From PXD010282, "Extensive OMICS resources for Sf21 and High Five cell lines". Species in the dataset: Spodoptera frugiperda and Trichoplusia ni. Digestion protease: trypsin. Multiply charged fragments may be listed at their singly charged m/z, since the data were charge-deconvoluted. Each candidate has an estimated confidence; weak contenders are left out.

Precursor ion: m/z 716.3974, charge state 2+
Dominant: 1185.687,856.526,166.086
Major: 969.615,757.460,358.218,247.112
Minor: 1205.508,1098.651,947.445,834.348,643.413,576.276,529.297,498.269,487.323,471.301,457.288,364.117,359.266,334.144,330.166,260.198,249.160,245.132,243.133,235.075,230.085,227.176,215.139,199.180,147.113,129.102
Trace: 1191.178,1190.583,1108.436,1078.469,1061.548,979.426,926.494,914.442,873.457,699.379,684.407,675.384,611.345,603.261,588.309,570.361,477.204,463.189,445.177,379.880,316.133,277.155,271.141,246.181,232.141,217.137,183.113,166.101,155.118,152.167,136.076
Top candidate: VM[Oxidation]SELVNGVQVIK (0.99)
Elemental formula: C62H110N16O20S
Monoisotopic mass: 1430.7803 Da
Cleavages seen: 10 of 12
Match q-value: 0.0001
Measured neutral mass: 1430.780 Da
Assignments:
147.113	y1
260.198	y2
359.266	y3
487.323	y4
643.413	y6
757.460	y7
856.526	y8
969.615	y9
1098.651	y10
1185.687	y11
247.112	b2
334.144	b3
463.189	b4
576.276	b5
129.102	y1-H2O
183.113	b2-CH4SO
316.133	b3-H2O
445.177	b4-H2O
611.345	b6-CH4SO
215.139	internal EL-CO
235.075	internal M[Oxidation]S
243.133	internal EL
271.141	internal VNG
330.166	internal SEL
364.117	internal M[Oxidation]SE
477.204	internal M[Oxidation]SEL